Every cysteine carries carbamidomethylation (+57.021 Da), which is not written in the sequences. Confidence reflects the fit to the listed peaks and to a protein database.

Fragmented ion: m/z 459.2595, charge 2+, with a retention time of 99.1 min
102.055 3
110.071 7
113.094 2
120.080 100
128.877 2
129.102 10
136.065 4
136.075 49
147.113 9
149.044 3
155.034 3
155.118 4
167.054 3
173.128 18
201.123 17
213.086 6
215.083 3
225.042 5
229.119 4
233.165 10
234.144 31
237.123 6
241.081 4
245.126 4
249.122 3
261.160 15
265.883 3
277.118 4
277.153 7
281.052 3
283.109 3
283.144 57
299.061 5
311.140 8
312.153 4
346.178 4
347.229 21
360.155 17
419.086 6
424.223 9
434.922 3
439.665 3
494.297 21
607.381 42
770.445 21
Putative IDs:
  FYLFLSK	99%
Modified residues: none
Molecular formula: C48H68N8O10
Calculated monoisotopic mass: 916.5058 Da
Matched intensity: 79%
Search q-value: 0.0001
Organism: Homo sapiens
Precursor neutral mass: 916.504 Da
Annotation:
  147.113 y_1
  234.144 y_2
  347.229 y_3
  494.297 y_4
  607.381 y_5
  770.445 y_6
  311.140 b_2
  424.223 b_3
  129.102 y_1-18
  283.144 a_2
  173.128 internal-LS-28
  201.123 internal-LS
  233.165 internal-LF-28
  261.160 internal-LF
  277.153 internal-YL
  120.080 imm F
  136.075 imm Y

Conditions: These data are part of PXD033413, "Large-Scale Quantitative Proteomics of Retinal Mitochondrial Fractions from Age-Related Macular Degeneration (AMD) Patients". Organism of origin: Homo sapiens. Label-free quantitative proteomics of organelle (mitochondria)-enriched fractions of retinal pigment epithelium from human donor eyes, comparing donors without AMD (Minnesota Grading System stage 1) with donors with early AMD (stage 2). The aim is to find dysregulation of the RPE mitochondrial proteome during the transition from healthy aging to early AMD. The sample: material: retinal pigment epithelium, organelle-enriched fraction; clinical group: early AMD (Minnesota Grading System stage 2). Enzymatic digestion was performed using trypsin. The instrument used was Orbitrap Fusion Lumos.